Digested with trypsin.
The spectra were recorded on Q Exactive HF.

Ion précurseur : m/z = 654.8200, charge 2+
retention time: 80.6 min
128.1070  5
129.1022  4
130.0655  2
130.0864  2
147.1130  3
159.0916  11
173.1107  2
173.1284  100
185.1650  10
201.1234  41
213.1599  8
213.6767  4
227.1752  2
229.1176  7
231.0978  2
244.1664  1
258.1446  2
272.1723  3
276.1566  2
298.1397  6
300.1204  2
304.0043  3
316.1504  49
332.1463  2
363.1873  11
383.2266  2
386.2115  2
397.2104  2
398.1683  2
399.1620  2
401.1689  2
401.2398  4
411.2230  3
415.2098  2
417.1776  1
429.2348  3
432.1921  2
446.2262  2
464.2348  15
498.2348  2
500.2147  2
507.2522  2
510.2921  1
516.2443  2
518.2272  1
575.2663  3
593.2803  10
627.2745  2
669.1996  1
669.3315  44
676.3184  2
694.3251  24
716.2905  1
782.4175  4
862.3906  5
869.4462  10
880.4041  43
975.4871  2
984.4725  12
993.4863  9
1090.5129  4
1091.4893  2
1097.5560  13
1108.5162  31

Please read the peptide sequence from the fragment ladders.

Precursor record: m/z 654.8200 | charge 2+ | neutral mass 1307.625 Da.

y ions, from the C-terminus, starting at water plus a proton (19.018):
y1 147.1130: +128.0952 = K
y2 276.1566: +129.0436 = E
y3 363.1873: +87.0307 = S
y4 464.2348: +101.0475 = T
y5 593.2803: +129.0455 = E
y6 694.3251: +101.0448 = T
y7 880.4041: +186.0790 = W
y8 993.4863: +113.0822 = L/I
y9 1108.5162: +115.0299 = D
Subtract the last y ion from the whole peptide (MH+): 200.12 = possibly L/I + S, or T + V

b ladder as read from the N-terminus, with a proton (1.007) as the base:
b2 201.1234: +200.1161 = possibly L/I + S, or T + V
b3 316.1504: +115.0270 = D
b4 429.2348: +113.0844 = L/I

Sequence with mass gaps: <gap 200.1161>DLWTETSEK. Each L may be isoleucine.

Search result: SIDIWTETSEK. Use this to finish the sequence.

The gap of 200.1161 is SI, calculated 200.116.
Its calculated mass is 1307.625 Da, and the precursor gives 1307.625.

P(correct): 99%
Assignments: 129.1022: y1-H2O; 130.0864: y1-NH3; 147.1130: y1; 159.0916: W immonium; 173.1284: a2; 201.1234: b2; 229.1176: int(ID); 231.0978: int(TE); 258.1446: y2-H2O; 276.1566: y2; 298.1397: b3-H2O; 316.1504: b3; 332.1463: int(TET); 363.1873: y3; 401.2398: a4; 411.2230: b4-H2O; 417.1776: int(WTE); 429.2348: b4; 432.1921: y7-NH3^2; 446.2262: y4-H2O; 464.2348: y4; 516.2443: int(DIWT); 518.2272: int(WTET); 575.2663: y5-H2O; 593.2803: y5; 676.3184: y6-H2O; 694.3251: y6; 862.3906: y7-H2O; 880.4041: y7; 975.4871: y8-H2O; 993.4863: y8; 1090.5129: y9-H2O; 1091.4893: y9-NH3; 1108.5162: y9
Likely interfering peptide: VLLDSIPGENPR, charge 2, m/z 655.36; its peaks: 213.1599: b2; 272.1723: y2; 386.2115: y3; 669.3315: y6; 782.4175: y7; 869.4462: y8; 984.4725: y9; 1097.5560: y10